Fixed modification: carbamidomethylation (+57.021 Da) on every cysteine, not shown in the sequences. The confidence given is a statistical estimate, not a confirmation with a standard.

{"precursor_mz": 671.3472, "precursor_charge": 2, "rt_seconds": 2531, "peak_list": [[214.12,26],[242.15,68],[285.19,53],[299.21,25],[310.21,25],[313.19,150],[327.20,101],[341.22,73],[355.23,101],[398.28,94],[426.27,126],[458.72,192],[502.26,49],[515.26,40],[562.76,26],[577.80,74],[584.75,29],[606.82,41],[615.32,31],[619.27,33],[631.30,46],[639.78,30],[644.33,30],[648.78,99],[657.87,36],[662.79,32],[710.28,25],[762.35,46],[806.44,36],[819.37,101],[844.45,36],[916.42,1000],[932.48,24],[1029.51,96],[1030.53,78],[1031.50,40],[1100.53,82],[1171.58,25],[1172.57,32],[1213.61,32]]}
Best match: VAAALPGMETPER (prob. 99%)
Mods: none; Formula: C57H96N16O19S; Intensity explained: 71%; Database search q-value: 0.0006; Neutral mass: 1340.680 Da; Residues whose order the peaks leave open: V1-A2, T10-R13
Ions assigned:
* 502.26 = y(4)
* 631.30 = y(5)
* 762.35 = y(6)
* 819.37 = y(7)
* 916.42 = y(8)
* 458.72 = y(8)++
* 1029.51 = y(9)
* 515.26 = y(9)++
* 1100.53 = y(10)
* 1171.58 = y(11)
* 242.15 = b(3)
* 313.19 = b(4)
* 426.27 = b(5)
* 285.19 = a(4)
* 398.28 = a(5)
* 214.12 = AAA internal
* 327.20 = AAAL internal
* 1172.57 = y(11) isotope

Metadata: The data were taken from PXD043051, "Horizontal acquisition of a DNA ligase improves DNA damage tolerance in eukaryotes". Taxon: Adineta vaga. Sample details: material: whole animal soluble protein extract. Protease used: trypsin. Instrument of acquisition: timsTOF Pro.